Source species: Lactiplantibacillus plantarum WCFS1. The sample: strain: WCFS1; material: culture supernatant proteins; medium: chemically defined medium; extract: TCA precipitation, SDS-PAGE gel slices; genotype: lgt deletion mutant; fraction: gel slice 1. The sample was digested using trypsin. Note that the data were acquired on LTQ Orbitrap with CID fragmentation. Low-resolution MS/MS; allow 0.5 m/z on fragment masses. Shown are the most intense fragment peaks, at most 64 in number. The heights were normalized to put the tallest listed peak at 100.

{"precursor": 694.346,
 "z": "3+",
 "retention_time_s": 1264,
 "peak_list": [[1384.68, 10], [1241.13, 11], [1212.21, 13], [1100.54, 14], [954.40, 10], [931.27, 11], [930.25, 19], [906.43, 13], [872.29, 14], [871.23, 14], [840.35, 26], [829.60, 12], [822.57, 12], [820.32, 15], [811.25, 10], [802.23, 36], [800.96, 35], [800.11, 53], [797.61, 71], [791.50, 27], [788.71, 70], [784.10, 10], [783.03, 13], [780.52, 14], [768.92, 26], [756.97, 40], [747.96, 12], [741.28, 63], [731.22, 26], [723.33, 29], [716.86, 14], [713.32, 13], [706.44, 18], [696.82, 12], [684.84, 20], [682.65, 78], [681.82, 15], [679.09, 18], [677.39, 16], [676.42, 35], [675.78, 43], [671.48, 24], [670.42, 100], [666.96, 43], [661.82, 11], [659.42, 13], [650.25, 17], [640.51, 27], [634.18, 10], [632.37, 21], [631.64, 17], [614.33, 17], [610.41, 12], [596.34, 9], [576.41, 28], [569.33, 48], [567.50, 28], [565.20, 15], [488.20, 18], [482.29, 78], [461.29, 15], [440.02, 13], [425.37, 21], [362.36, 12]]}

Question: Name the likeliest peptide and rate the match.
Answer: SGDEVGSVAKPDVVATSGSYR, 0.99

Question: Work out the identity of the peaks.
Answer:
425.37 → y3
482.29 → y4
488.20 → b5
565.20 → y17^3
569.33 → y5
576.41 → y11^2
614.33 → b7-H2O
632.37 → b7
640.51 → y12^2
670.42 → y6
671.48 → y6+i
675.78 → y13^2
706.44 → b15^2
713.32 → b8-H2O
723.33 → y7-H2O
731.22 → b8
741.28 → y7
747.96 → b16-H2O^2
756.97 → b16^2
768.92 → y15^2
791.50 → b17-H2O^2
797.61 → y16^2
802.23 → b9
840.35 → y8
954.40 → b20^2

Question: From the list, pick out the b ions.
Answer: b5, b7, b8, b9, b15, b16 and b20.

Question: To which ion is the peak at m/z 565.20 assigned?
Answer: m/z: 565.20 | Ion: y17^3 | Description: the last 17 residues (VGSVAKPDVVATSGSYR), charge 3+

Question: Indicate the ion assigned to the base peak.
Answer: mz=670.42; ion=y6; description=the last 6 residues (TSGSYR), charge 1+

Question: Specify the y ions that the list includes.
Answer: y3, y4, y5, y6, y7, y8, y11, y12, y13, y15, y16 and y17.